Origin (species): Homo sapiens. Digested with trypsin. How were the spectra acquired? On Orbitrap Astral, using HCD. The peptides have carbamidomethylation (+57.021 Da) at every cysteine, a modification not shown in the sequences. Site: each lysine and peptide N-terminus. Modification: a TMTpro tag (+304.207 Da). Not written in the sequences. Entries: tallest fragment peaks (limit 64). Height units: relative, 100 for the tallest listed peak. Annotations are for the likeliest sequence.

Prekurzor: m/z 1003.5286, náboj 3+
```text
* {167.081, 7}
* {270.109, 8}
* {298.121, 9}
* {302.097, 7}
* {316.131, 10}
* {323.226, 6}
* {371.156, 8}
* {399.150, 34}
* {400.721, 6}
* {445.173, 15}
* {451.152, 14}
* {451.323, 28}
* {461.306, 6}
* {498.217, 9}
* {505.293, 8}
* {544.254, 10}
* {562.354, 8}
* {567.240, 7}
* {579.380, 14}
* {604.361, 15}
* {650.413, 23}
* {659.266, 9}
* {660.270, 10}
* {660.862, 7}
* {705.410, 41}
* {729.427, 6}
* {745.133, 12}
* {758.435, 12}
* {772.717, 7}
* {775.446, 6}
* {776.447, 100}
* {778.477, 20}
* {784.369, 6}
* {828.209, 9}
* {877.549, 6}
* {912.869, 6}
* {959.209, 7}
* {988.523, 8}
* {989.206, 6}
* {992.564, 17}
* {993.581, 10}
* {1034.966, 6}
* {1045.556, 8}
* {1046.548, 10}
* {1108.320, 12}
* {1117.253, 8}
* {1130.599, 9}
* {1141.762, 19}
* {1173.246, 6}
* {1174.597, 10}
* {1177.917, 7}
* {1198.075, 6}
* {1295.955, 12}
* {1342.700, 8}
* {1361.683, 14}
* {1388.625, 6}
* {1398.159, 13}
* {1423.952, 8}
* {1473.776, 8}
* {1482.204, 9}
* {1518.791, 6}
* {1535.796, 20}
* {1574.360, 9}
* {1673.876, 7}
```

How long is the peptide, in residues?
It has 23 residues.

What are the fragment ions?
451.323 y1; 579.380 y2; 650.413 y3; 778.477 y4; 877.549 y5; 992.564 y6; 1535.796 y11; 505.293 b2; 604.361 b3; 705.410 b4; 776.447 b5; 988.523 b7; 1045.556 b8; 1174.597 b9; 1473.776 b12; 562.354 y2-NH3; 1518.791 y11-NH3; 758.435 b5-H2O; 1342.700 b11-H2O; 270.109 int(PDG); 298.121 int(PSM-H2O); 302.097 int(DGE); 316.131 int(PSM); 399.150 int(PDGE); 445.173 int(PSME); 498.217 int(PDGEV); 659.266 int(PSMEVD)

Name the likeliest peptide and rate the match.
AEVTAPDGEVSLPSMEVDVQAQK - confident

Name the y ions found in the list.
y1, y2, y3, y4, y5, y6 and y11.

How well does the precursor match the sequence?
m/z calculated: 1003.5296. Resulting error: -1.0 ppm.